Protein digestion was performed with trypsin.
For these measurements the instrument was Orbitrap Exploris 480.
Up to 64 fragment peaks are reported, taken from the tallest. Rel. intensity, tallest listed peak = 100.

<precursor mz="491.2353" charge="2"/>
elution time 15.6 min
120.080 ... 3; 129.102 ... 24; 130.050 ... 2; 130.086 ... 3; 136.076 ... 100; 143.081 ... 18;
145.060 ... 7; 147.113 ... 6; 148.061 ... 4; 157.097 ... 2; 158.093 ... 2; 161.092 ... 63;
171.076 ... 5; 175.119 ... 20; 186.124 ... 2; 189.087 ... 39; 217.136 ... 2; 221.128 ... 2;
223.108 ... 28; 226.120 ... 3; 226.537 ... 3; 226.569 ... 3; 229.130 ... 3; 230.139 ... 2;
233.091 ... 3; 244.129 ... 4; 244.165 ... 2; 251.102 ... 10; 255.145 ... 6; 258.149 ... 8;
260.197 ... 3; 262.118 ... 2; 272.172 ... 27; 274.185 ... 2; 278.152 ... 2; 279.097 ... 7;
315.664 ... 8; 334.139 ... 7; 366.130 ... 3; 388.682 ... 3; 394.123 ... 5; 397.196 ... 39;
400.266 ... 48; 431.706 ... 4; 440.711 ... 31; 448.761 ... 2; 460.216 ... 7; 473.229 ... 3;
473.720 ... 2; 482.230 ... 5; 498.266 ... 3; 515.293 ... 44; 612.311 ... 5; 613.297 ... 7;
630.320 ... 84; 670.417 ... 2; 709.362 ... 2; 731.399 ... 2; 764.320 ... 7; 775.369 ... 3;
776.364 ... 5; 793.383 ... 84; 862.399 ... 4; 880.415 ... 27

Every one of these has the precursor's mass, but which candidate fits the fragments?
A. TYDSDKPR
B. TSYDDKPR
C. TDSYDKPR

The answer is B. Counting the matched b and y ions gives 7 for A, 12 for B and 7 for C.

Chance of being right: 0.99
Fragment matches: Imm-Y = 136.076 | y1-NH3 = 158.093 | a2 = 161.092 | b2-H2O = 171.076 | y1 = 175.119 | b2 = 189.087 | internal-SY-CO = 223.108 | internal-SY-H2O = 233.091 | internal-DK = 244.129 | internal-SY = 251.102 | y2-NH3 = 255.145 | y4++ = 258.149 | y2 = 272.172 | internal-YD = 279.097 | y5++ = 315.664 | b3-H2O = 334.139 | internal-SYD = 366.130 | y6-NH3++ = 388.682 | internal-YDD = 394.123 | y6++ = 397.196 | y3 = 400.266 | y7-H2O++ = 431.706 | y7++ = 440.711 | p-H2O++ = 482.230 | y4-NH3 = 498.266 | y4 = 515.293 | y5-H2O = 612.311 | y5-NH3 = 613.297 | y5 = 630.320 | y6-H2O = 775.369 | y6-NH3 = 776.364 | y6 = 793.383 | y7-H2O = 862.399 | y7 = 880.415